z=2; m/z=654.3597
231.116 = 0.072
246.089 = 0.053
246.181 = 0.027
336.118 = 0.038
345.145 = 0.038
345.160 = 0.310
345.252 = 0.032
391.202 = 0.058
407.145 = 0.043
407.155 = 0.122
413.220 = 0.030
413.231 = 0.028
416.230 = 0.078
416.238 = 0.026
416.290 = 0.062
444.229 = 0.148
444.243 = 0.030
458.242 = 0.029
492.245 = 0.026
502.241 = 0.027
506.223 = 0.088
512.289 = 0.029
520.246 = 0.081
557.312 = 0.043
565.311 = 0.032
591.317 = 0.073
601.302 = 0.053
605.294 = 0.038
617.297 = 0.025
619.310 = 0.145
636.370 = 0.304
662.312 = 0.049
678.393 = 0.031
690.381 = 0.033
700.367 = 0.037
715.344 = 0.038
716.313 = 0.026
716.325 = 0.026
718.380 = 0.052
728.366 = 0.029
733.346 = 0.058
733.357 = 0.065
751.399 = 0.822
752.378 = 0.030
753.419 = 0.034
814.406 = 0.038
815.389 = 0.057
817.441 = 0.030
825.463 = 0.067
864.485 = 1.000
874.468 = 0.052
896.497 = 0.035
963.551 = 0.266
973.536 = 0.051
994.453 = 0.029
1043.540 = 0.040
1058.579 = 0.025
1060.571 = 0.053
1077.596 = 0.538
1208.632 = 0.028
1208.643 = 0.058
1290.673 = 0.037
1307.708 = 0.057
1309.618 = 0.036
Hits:
- VMNVLDGYAVVK (prob. 99%)
Modifications: none | Monoisotopic mass: 1306.6955 Da | Precursor mass error: +7.1 ppm | Backbone bonds with an ion: 9 of 11 | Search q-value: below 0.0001
Annotation: y2 at 246.181, y3 at 345.252, y4 at 416.290, y6 at 636.370, y7 at 751.399, y8 at 864.485, y9 at 963.551, y10 at 1077.596, y11 at 1208.632, b2 at 231.116, b3 at 345.160, b4 at 444.229, b5 at 557.312, y10-NH3 at 1060.571, a4 at 416.230, precursor at 1307.708, internal-MN at 246.089, internal-DGY at 336.118, internal-DGYA at 407.155, internal-MNVL at 458.242

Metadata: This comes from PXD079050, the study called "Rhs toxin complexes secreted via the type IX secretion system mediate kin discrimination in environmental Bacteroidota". organism=Chryseobacterium nematophagum. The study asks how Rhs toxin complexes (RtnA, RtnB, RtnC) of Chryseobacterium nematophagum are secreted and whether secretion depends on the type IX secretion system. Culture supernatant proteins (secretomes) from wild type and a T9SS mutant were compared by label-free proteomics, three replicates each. Conditions of this sample: material: culture supernatant (secreted proteins); time: overnight culture; extract: TCA precipitation. Protein cleavage by trypsin. The spectra were recorded on timsTOF HT.